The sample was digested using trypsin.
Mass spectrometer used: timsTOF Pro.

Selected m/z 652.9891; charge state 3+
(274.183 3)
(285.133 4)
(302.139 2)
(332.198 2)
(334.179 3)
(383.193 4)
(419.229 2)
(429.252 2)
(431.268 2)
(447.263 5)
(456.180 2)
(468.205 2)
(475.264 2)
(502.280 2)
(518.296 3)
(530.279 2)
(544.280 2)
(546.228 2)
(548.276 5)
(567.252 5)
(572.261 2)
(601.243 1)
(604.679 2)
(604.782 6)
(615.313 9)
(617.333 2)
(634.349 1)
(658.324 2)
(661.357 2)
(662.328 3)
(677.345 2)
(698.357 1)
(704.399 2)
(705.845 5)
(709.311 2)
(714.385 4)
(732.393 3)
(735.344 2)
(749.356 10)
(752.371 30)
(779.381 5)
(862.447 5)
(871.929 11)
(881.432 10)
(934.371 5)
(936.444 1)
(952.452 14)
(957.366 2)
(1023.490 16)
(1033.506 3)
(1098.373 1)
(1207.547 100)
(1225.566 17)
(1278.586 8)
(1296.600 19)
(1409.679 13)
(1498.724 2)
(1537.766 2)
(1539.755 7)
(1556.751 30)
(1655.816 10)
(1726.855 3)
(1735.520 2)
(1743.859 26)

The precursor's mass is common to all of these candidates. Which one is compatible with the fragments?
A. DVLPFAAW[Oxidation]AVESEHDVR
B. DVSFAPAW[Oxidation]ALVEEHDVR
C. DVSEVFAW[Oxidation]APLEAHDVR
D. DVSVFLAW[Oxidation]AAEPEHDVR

Answer D: DVSVFLAW[Oxidation]AAEPEHDVR.

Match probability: 0.90
Explained peaks: 752.371: y6, 952.452: y8, 1023.490: y9, 1225.566: y10, 1296.600: y11, 1409.679: y12, 1556.751: y13, 1655.816: y14, 871.929: y15^2, 302.139: b3, 548.276: b5, 661.357: b6, 732.393: b7, 735.344: y6-NH3, 1207.547: y10-H2O, 1278.586: y11-H2O, 383.193: b4-H2O, 714.385: b7-H2O, 704.399: a7, 332.198: internal FLA, 334.179: internal SVF, 431.268: internal VFLA, 447.263: internal SVFL